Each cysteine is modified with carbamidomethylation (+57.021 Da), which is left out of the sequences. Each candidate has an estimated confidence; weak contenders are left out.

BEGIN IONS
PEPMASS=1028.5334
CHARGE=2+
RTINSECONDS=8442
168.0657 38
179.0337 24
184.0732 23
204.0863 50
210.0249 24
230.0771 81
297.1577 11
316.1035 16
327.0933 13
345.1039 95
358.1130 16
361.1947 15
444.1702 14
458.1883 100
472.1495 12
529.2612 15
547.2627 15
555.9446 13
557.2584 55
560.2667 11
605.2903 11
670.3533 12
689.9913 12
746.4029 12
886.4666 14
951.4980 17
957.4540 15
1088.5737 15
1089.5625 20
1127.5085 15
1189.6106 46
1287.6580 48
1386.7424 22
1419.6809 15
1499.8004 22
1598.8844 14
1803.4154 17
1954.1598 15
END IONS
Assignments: 1287.6580 -> y11 | 1386.7424 -> y12 +V | 1499.8004 -> y13 +I | 1598.8844 -> y14 +V | 230.0771 -> b2 +ND | 345.1039 -> b3 +D | 458.1883 -> b4 +L | 557.2584 -> b5 +V | 670.3533 -> b6 +I | 327.0933 -> b3-18 | 529.2612 -> a5
Interpretation: NDDLVIVADFDDLTHLLK [90%]
Modified residues: none
Theoretical neutral mass: 2055.0524 Da
Precursor mass error: -0.1 ppm
Intensity explained: 49%
Bonds covered: 6 of 17
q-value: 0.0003
Protein: Meprin A subunit (mep1a.2, A0A1S3MAL5)
Position in protein: 578-595
Taxon: Salmo salar
Order not shown by the fragments: N1-D2, A8-K18

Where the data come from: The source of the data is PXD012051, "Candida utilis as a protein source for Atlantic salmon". The specimen is from Salmo salar. Sample details: material: blood plasma. Enzyme: trypsin. The measurements were made on Q Exactive.